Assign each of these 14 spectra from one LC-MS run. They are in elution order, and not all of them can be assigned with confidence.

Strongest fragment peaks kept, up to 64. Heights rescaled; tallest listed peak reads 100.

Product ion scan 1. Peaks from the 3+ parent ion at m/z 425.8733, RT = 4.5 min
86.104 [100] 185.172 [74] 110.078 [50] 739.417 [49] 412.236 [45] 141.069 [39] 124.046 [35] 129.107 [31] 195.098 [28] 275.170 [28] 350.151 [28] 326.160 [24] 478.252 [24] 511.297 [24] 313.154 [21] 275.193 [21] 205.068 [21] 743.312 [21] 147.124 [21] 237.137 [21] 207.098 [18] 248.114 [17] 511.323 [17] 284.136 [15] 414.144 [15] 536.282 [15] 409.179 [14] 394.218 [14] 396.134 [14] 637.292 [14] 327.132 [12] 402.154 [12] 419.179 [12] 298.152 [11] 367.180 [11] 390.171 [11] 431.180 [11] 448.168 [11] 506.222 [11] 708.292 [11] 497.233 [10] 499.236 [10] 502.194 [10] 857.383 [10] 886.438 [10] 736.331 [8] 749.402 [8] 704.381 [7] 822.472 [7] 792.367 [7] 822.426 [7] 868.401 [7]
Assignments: 275.170 = y3 +GAK, 412.236 = y4 +H, 511.297 = y5 +V, 739.417 = y7 +DL, 886.438 = y8 +M(+15.99), 205.068 = b2 +GM(+15.99), 394.218 = y4-18, 499.236 = y10-17^2
Candidates:
- GM(+15.99)GGAM(+15.99)DLVHGAK	high, 99%

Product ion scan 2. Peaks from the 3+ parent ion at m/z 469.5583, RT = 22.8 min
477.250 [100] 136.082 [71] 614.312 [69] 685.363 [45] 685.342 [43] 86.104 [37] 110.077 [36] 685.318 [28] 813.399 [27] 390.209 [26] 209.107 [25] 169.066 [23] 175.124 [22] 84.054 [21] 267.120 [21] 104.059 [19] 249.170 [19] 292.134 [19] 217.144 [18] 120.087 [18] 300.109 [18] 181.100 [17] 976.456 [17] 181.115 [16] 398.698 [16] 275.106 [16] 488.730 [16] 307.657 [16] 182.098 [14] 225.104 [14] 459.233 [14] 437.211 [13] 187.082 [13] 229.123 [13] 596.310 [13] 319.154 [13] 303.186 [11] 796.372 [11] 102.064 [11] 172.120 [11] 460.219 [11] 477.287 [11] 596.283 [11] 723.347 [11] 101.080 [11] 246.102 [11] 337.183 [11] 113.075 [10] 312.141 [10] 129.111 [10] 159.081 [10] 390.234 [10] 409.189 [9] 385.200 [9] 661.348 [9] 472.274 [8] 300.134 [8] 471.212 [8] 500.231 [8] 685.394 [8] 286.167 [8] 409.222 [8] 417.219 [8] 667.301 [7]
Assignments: 390.209 = y4, 477.250 = y5 +S, 614.312 = y6 +H, 307.657 = y6^2, 685.342 = y7 +A, 813.399 = y8 +Q, 976.456 = y9 +Y, 488.730 = y9^2, 459.233 = y5-18, 460.219 = y5-17, 596.283 = y6-18, 796.372 = y8-17, 500.231 = int(YQAH)
Candidates:
- EGMLYQAHSSGAR	high, 99%

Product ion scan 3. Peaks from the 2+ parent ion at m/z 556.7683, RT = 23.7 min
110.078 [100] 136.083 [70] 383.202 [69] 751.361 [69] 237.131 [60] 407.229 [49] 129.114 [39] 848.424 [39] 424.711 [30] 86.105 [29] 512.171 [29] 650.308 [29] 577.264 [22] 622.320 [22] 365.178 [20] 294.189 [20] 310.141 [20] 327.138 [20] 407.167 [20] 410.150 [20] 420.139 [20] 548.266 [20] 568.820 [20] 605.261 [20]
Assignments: 407.229 = y3 +YPK, 650.308 = y5 +EN, 751.361 = y6 +T, 848.424 = y7 +P, 424.711 = y7^2
Candidates:
- YTPTENYPK	high, 99%

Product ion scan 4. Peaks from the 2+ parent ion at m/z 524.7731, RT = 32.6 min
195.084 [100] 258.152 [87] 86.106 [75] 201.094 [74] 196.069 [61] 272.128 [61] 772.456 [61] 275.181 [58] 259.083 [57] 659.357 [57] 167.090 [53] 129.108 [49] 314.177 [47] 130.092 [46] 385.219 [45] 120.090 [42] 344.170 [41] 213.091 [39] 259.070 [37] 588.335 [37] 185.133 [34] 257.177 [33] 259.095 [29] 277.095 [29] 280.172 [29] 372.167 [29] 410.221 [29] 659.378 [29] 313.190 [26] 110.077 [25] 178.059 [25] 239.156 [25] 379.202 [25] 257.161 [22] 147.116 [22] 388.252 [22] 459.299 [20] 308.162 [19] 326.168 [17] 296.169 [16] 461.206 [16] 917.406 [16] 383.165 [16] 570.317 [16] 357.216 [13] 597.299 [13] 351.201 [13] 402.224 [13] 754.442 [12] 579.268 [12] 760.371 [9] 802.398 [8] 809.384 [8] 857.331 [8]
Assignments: 388.252 = y3 +IQK, 459.299 = y4 +A, 588.335 = y5 +E, 659.378 = y6 +A, 772.456 = y7 +I, 461.206 = b4, 257.161 = y2-18, 570.317 = y5-18, 754.442 = y7-18, 259.070 = b2-18, 326.168 = b3-64
Candidates:
- EM(+15.99)IAEAIQK	low, 60%
- EM(+15.99)LAEAIQK	very low, 30%
Leucine and isoleucine cannot be told apart here.

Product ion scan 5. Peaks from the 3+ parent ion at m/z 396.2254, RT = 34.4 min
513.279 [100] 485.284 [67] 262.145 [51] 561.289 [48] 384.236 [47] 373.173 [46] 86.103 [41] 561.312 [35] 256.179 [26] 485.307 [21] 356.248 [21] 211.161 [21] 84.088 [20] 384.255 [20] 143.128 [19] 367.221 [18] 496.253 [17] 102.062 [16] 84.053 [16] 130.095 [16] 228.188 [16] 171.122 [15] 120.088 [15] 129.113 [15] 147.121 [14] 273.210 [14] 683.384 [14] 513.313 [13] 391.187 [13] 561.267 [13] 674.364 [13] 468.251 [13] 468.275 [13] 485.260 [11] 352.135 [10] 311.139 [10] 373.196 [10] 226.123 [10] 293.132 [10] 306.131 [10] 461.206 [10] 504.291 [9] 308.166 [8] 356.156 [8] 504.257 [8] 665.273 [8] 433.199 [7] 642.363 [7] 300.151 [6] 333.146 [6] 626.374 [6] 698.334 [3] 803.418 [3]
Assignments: 262.145 = y2 +DK, 391.187 = y3 +E, 504.257 = y4 +L, 561.289 = y5 +G, 674.364 = y6 +L, 803.418 = y7 +E, 256.179 = b2 +RV, 384.236 = b3 +Q, 513.279 = b4 +E, 626.374 = b5 +L, 683.384 = b6 +G, 373.173 = y3-18, 496.253 = b4-17, 129.113 = a1, 485.284 = a4
Candidates:
- RVQELGLEDK	high, 99%

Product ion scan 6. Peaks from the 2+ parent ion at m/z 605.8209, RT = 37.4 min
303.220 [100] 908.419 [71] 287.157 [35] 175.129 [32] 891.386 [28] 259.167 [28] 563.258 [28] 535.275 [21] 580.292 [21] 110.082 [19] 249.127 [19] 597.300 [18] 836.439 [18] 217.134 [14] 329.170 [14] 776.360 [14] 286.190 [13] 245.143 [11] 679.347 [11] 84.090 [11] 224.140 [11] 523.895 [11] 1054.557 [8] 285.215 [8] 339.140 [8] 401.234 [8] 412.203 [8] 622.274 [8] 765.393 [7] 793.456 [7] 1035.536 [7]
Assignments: 303.220 = y2 +KR, 580.292 = b4, 679.347 = b5 +V, 908.419 = b7 +ND, 286.190 = y2-17, 563.258 = b4-17, 776.360 = b6-17, 891.386 = b7-17, 597.300 = prec-17^2
Candidates:
- RFFEVNDKR	fairly high, 90%

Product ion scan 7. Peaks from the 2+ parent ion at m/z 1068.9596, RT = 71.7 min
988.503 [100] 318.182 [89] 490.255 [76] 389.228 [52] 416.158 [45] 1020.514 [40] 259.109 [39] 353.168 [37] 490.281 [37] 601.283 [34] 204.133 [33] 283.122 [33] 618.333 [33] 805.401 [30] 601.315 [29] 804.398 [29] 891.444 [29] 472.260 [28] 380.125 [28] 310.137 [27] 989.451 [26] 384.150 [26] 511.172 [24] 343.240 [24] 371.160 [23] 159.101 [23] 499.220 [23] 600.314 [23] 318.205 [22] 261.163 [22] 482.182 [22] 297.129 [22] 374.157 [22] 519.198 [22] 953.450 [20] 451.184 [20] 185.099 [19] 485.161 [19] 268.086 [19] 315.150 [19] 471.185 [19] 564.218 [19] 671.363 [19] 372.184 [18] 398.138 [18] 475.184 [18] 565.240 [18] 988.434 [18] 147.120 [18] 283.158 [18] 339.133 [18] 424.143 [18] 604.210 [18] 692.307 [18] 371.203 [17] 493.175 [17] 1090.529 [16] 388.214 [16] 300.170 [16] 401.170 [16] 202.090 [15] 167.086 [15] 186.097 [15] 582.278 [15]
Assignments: 204.133 = y2 +GK, 261.163 = y3 +G, 318.182 = y4 +G, 389.228 = y5 +A, 618.333 = y7 +QT, 804.398 = y8 +W, 891.444 = y9 +S, 988.503 = y10 +P, 564.218 = b6, 300.170 = y4-18, 372.184 = y5-17, 472.260 = y6-18, 600.314 = y7-18, 259.109 = int(SNG), 374.157 = int(NGMA), 805.401 = y8 13C
Candidates:
- SSSNGMANNANTPSWQTAGGGK	fairly high, 90%

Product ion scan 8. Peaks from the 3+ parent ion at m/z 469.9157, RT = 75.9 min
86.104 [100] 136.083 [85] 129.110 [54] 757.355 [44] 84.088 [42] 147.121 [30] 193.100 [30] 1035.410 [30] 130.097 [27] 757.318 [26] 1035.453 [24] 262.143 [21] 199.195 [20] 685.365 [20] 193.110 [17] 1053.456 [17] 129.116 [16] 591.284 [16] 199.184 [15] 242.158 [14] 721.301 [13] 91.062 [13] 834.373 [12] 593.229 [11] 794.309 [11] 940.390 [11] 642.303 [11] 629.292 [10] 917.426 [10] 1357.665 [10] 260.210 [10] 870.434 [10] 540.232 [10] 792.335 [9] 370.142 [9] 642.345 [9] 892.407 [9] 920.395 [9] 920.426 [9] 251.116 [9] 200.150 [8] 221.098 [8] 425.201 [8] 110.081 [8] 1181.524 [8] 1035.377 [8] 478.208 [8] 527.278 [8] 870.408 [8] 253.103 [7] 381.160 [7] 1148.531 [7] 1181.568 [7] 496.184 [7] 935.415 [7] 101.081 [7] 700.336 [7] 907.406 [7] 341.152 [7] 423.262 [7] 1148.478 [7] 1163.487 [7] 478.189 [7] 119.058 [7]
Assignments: 262.143 = y2 +DK, 425.201 = y3 +Y, 540.232 = y4 +D, 940.390 = y7 +ERD, 1181.524 = y10 +GAL, 591.284 = y10^2, 199.184 = a2
Candidates:
- IIGALERDDYDK	fairly high, 90%

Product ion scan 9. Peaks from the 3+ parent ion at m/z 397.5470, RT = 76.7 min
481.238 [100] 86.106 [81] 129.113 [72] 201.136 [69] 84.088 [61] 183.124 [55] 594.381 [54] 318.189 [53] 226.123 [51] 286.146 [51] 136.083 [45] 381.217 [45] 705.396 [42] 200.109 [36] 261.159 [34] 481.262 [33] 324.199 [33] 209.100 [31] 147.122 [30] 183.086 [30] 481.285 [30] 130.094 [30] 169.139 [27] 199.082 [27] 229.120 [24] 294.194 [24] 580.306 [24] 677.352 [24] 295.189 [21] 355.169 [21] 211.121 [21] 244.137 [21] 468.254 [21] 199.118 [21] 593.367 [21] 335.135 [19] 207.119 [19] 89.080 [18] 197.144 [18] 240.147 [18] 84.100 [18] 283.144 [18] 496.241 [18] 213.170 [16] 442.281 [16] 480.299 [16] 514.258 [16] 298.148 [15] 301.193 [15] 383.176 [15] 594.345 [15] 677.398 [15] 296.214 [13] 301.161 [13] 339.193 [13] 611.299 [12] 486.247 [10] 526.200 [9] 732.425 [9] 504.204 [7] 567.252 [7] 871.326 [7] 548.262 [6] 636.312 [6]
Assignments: 261.159 = y2 +NK, 481.238 = y4 +YG, 580.306 = y5 +V, 677.352 = y6 +P, 229.120 = b2 +EV, 514.258 = b5 +LGD, 611.299 = b6 +P, 381.217 = b4-18, 496.241 = b5-18
Candidates:
- EVLGDPVYGNK	fairly high, 90%

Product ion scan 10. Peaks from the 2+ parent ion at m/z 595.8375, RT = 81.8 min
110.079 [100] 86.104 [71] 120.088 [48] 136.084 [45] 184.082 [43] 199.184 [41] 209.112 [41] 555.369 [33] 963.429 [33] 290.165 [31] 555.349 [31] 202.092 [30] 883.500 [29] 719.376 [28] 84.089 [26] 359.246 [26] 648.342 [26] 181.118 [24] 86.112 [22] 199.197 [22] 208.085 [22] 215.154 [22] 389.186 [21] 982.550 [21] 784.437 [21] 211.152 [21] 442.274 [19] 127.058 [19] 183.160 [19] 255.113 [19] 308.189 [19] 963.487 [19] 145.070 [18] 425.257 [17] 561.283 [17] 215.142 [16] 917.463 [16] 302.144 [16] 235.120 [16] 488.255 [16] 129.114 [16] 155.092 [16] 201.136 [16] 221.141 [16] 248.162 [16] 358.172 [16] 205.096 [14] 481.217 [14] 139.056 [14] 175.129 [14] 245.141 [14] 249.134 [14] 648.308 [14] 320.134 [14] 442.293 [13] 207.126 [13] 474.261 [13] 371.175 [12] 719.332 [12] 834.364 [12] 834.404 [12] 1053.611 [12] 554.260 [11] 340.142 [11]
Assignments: 442.274 = y4, 555.369 = y5 +L, 784.437 = y7 +ND, 883.500 = y8 +V, 982.550 = y9 +V, 1053.611 = y10 +A, 425.257 = y4-17, 290.165 = b3-18, 129.114 = imm. R
Candidates:
- HAVVNDLPLGR	fairly high, 90%

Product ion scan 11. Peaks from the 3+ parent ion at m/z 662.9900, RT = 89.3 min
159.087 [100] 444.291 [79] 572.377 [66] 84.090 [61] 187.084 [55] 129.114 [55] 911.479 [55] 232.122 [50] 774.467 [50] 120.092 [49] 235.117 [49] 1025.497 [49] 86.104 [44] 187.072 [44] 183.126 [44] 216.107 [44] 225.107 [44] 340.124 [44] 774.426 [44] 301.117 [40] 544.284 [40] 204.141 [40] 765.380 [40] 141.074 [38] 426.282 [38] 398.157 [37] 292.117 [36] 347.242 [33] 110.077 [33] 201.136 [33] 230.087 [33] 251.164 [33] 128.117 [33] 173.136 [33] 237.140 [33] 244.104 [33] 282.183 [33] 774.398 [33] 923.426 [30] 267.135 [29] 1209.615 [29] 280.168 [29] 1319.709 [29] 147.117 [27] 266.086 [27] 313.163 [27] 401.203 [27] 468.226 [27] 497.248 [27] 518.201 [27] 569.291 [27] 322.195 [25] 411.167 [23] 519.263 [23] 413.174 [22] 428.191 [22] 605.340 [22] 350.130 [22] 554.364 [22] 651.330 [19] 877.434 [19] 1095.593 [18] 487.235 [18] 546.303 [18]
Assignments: 572.377 = y5, 774.426 = y7 +SD, 911.479 = y8 +H, 605.340 = y11^2 +NAL, 187.072 = b2 +DA, 301.117 = b3 +N, 554.364 = y5-18, 1319.709 = y12-18
Candidates:
- DANDFSQNALHSDKPSLK	fairly high, 90%

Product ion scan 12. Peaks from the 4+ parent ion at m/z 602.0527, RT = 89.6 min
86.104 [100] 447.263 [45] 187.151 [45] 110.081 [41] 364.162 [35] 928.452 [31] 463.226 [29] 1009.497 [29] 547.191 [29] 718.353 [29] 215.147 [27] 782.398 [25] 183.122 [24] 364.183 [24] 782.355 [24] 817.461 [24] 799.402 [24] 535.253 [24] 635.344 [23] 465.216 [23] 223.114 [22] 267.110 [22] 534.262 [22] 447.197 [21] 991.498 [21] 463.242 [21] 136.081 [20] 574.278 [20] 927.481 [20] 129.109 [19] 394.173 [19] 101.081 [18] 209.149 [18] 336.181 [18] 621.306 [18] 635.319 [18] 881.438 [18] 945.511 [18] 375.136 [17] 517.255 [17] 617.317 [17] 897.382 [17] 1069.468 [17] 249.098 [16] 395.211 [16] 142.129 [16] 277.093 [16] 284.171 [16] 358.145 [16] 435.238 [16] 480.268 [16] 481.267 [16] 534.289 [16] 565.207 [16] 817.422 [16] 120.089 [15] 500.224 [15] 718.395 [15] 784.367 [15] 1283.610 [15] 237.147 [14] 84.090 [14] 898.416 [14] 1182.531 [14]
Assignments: 447.263 = y4, 534.289 = y5 +S, 635.344 = y6 +T, 881.438 = y8 +VM(+15.99), 1009.497 = y9 +Q, 1283.610 = b12, 517.255 = y5-17, 617.317 = y6-18, 991.498 = y9-18, 817.422 = b8-18
Candidates:
- ITPEHVASYNNGIQVM(+15.99)TSTQAK	fairly high, 90%

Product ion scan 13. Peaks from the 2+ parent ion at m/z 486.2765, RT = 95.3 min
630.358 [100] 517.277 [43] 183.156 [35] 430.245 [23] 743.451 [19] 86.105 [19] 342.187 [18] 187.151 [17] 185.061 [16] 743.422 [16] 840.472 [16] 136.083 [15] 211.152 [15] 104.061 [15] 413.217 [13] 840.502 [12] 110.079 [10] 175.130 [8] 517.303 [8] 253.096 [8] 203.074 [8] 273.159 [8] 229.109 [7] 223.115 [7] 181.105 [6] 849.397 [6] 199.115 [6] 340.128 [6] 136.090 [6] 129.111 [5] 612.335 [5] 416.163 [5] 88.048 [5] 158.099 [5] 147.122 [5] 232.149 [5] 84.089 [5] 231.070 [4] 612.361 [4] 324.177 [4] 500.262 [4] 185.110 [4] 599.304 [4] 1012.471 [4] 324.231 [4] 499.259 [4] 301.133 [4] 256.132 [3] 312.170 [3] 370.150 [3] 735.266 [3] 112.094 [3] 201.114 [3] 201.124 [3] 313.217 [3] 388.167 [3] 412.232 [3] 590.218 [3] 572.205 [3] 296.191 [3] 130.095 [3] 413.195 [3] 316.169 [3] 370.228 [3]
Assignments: 430.245 = y4, 517.277 = y5 +S, 630.358 = y6 +L, 743.451 = y7 +I, 840.502 = y8 +P, 342.187 = b3 +MPI, 412.232 = y4-18, 413.217 = y4-17, 324.177 = b3-18, 256.132 = int(PTG), 324.231 = int(PIL)
Candidates:
- MPILSPTGR	high, 99%

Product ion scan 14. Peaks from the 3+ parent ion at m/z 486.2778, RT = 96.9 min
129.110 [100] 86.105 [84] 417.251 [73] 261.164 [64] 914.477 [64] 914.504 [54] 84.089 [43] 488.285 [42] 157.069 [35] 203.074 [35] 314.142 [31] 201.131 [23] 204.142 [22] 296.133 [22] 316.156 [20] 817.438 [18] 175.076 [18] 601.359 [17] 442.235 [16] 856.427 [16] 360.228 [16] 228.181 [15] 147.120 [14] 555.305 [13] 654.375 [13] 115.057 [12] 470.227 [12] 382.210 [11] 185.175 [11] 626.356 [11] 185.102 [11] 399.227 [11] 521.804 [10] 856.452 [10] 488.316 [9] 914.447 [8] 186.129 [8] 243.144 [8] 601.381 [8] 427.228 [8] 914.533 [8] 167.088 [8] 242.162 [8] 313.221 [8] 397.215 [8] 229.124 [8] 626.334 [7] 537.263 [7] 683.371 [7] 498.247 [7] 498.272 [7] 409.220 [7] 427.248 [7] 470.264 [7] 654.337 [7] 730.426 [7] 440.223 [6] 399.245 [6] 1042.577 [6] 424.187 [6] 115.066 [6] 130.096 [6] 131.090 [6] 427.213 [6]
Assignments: 360.228 = y4, 417.251 = y5 +G, 488.285 = y6 +A, 601.359 = y7 +L, 730.426 = y8 +E, 817.438 = y9 +S, 409.220 = y9^2, 914.504 = y10 +P, 1042.577 = y11 +K, 521.804 = y11^2, 316.156 = b3 +SDI, 856.452 = b8, 397.215 = b4-18, 175.076 = a2, 442.235 = int(KPSE)
Candidates:
- SDIVKPSELAGVGGK	high, 99%

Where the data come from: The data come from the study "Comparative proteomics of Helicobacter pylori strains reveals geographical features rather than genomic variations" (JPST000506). The study profiles the whole proteomes of 7 Helicobacter pylori strains by LC-MS/MS. It searches the data against a non-redundant tryptic peptide database built from 52 sequenced H. pylori genomes, so that strains without a sequenced genome can also be analysed. Strains are clustered by proteome profile and compared with genome-based clustering, and phosphorylation sites are identified. The sample: organism: Helicobacter pylori. Peptides were generated by digestion with trypsin.